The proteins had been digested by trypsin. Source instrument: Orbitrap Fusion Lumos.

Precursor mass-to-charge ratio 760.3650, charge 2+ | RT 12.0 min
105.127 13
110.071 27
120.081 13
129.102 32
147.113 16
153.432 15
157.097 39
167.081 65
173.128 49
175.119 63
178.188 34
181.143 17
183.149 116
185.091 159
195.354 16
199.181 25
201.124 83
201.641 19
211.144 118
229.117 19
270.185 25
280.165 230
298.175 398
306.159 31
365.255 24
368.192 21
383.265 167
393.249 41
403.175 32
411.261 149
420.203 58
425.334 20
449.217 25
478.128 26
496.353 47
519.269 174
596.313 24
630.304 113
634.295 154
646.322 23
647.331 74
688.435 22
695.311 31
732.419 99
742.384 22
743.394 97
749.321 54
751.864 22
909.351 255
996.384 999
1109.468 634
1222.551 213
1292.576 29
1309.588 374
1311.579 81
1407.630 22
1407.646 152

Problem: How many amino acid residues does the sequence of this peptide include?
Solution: 13 residues in total.

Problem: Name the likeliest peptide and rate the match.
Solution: {"LPSLLSC[+57.0215]DDVNMR": "confident, 99%"}

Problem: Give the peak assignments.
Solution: 996.384 y8 | 1109.468 y9 | 298.175 b3 | 1309.588 y11 | 909.351 y7 | 280.165 b3-H2O | 1222.551 y10 | 519.269 y4 | 383.265 a4 | 185.091 int PS | 634.295 y5 | 411.261 b4 | 211.144 b2 | 183.149 a2 | 201.124 int SL | 167.081 int PS-H2O | 175.119 y1 | 420.203 y3 | 749.321 y6 | 173.128 int SL-CO | 393.249 b4-H2O | 157.097 int PS-CO | 403.175 y3-NH3 | 306.159 y2 | 695.311 y12-NH3(2+)